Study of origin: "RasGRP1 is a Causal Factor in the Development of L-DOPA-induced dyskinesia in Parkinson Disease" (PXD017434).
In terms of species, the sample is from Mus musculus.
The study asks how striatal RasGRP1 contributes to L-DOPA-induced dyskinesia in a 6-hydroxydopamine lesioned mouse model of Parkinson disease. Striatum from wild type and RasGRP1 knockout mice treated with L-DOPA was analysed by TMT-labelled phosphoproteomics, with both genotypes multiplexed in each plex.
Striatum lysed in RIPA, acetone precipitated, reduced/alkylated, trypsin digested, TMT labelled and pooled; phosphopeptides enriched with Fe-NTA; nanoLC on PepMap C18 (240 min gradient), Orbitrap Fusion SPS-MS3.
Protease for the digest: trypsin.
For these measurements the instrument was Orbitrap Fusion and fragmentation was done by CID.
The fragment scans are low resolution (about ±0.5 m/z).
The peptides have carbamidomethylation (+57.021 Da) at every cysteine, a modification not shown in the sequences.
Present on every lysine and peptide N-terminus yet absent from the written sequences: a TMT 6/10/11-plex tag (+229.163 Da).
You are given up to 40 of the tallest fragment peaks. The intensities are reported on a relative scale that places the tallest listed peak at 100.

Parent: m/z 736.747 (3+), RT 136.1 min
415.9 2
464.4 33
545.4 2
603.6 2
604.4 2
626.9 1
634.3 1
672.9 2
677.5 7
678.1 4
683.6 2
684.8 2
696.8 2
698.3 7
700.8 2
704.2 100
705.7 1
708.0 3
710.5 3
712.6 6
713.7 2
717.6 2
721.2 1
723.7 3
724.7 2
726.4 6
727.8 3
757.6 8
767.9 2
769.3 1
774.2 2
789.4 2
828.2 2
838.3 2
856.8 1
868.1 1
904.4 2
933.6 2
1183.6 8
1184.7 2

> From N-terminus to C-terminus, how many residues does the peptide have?
13 residues.

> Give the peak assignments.
464.4 = y4++, 545.4 = b3+, 677.5 = y8-H3PO4++, 704.2 = parent-H3PO4+++, 717.6 = y8-H2O++, 726.4 = y8++, 757.6 = b5+, 1183.6 = b9-H3PO4+, 1184.7 = b9-H3PO4+ isotope

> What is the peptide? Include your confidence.
1. ESVPDFPLS(+79.97)PPKK (very strong, 99%)

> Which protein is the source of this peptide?
Stathmin (Stmn1, P54227), residues 30 to 42.